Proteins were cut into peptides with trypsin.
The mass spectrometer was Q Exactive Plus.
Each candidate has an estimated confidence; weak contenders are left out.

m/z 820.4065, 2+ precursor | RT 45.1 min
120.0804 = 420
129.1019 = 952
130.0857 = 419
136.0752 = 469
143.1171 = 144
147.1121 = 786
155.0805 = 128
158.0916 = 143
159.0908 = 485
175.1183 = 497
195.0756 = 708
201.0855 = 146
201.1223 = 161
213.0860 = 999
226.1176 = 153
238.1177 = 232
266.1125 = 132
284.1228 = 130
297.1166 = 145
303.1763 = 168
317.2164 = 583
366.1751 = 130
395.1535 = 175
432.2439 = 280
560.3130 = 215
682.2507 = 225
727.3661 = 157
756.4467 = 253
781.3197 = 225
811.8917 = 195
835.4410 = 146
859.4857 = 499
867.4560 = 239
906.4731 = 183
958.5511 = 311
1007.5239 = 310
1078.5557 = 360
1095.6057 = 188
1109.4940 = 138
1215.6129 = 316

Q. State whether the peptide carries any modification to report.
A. Nope.

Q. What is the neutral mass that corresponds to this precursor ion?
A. Taking the proton mass 1.00728 off the m/z and then multiplying by 2 gives 1638.798 Da.

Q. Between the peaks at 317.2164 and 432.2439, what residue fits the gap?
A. The step is 115.0275; aspartate (D) has residue mass 115.0269 and matches it.

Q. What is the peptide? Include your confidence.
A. WNDEHVTNLVDGIK
Probability correct: 99%

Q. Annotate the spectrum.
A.
ion	m/z
y1	147.11
y3	317.22
y4	432.24
y8	859.49
y9	958.55
y10	1095.61
y13++	727.37
b5	682.25
b6	781.32
b9	1109.49
y1-H2O	129.10
y1-NH3	130.09
p-NH3++	811.89
int(EHV)	366.18
imm. W	159.09